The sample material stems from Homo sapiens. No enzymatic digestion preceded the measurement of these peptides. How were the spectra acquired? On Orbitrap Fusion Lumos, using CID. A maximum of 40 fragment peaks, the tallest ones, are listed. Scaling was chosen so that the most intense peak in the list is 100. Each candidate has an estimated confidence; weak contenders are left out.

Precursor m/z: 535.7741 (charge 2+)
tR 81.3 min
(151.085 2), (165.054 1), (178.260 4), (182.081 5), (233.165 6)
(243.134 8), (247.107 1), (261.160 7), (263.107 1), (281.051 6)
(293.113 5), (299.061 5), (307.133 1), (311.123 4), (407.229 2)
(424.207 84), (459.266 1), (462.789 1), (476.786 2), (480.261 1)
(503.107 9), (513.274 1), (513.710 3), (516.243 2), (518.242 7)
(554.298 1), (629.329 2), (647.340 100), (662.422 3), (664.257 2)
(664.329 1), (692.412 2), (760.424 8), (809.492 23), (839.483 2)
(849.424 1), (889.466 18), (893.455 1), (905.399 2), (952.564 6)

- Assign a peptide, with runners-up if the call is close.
  LFSDAILEY
Probability correct: 0.98

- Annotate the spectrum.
  182.08 (y_1), 233.17 (a_2), 243.13 (internal-LE), 261.16 (b_2), 293.11 (y_2-H2O), 311.12 (y_2), 424.21 (y_3), 516.24 (b_5-H2O), 629.33 (b_6-H2O), 647.34 (b_6), 760.42 (b_7), 889.47 (b_8)
Likely also present: DENSAFLQF, 2+, precursor 535.74. Ions: 407.23 (y_3), 554.30 (y_4), 664.26 (b_6), 905.40 (b_8)